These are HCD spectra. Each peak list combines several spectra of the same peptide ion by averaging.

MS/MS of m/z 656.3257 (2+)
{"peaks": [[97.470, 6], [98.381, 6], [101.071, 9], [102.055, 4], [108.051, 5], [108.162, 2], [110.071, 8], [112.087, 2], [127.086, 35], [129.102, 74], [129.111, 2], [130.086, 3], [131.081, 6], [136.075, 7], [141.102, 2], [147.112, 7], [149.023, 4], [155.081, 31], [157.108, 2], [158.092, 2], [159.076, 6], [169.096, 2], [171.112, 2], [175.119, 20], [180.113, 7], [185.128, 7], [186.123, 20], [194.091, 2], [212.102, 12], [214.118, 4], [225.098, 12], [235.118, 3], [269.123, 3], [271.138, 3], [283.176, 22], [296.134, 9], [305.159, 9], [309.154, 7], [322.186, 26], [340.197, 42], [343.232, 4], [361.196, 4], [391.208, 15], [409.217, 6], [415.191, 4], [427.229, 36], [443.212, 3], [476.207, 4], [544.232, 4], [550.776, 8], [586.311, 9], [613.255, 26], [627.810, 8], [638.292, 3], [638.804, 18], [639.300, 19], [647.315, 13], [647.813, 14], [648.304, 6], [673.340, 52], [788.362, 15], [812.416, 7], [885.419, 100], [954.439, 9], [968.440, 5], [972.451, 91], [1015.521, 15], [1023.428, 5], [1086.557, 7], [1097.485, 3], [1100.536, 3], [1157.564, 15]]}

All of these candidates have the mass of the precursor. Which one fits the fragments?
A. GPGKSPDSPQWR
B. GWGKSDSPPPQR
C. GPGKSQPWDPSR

Selected: A, GPGKSPDSPQWR. For the b and y ions, the match counts are 16 for A, 2 for B and 12 for C.

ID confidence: 99%
Matched peaks: 101.071 Imm-Q | 112.087 Imm-R-NH3 | 127.086 a2 | 129.111 Imm-R | 155.081 b2 | 157.108 y1-H2O | 158.092 y1-NH3 | 175.119 y1 | 186.123 internal GK | 194.091 b3-H2O | 212.102 b3 | 283.176 internal PGK | 322.186 b4-H2O | 340.197 b4 | 361.196 y2 | 409.217 b5-H2O | 427.229 b5 | 443.212 y7++ | 550.776 y9++ | 586.311 y4 | 627.810 y11++ | 647.315 p-H2O++ | 647.813 p-NH3++ | 648.304 p-NH3++ isotope | 673.340 y5 | 788.362 y6 | 885.419 y7 | 954.439 y8-H2O | 972.451 y8 | 1100.536 y9 | 1157.564 y10